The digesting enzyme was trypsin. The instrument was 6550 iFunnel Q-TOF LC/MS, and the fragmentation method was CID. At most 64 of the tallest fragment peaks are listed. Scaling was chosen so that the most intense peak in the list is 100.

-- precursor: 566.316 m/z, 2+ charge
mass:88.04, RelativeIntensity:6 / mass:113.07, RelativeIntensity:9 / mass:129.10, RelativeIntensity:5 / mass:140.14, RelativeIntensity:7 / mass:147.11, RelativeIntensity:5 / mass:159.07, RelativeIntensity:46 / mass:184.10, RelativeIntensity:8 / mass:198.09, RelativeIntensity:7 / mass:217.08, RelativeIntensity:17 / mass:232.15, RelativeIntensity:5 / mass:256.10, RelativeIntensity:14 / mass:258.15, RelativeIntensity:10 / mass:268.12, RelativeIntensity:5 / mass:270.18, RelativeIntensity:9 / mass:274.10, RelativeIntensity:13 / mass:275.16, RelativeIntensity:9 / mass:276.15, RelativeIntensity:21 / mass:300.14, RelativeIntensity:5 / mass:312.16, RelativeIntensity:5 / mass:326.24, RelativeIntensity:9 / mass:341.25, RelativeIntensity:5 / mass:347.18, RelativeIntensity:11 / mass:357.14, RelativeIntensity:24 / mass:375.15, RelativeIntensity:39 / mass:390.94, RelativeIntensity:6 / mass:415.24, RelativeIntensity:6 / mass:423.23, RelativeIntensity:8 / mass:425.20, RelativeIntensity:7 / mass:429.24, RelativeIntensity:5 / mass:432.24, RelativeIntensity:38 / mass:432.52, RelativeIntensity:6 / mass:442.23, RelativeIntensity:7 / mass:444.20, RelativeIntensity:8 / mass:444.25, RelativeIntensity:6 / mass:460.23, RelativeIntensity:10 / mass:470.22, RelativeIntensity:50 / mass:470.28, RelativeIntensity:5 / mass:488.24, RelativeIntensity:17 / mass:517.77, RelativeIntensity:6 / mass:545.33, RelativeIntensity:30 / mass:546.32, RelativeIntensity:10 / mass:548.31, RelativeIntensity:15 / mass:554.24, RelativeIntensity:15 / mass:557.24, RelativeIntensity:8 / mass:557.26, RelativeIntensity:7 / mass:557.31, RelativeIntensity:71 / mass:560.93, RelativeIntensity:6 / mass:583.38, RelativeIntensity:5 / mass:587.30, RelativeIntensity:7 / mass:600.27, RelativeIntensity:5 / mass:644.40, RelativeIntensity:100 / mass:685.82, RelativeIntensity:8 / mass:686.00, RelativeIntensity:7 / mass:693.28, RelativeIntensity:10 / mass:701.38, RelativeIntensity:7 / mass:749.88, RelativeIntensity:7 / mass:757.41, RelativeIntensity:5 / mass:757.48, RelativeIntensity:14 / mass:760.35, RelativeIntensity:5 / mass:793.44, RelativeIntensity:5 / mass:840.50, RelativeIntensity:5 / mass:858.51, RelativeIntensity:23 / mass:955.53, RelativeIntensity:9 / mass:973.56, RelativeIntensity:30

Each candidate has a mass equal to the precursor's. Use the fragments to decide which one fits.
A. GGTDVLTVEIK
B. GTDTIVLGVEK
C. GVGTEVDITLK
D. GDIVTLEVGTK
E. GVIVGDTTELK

GTDTIVLGVEK, listed as B.

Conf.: 0.99
Peak assignments: y1+ at 147.11, y2+ at 276.15, y4+ at 432.24, y5+ at 545.33, y6+ at 644.40, y7+ at 757.48, y8+ at 858.51, y9+ at 973.56, b2+ at 159.07, b3+ at 274.10, b4+ at 375.15, b5+ at 488.24, b6+ at 587.30, b8+ at 757.41, y2-H2O+ at 258.15, y9-H2O+ at 955.53, b3-H2O+ at 256.10, b4-H2O+ at 357.14, b5-H2O+ at 470.22, p-H2O++ at 557.31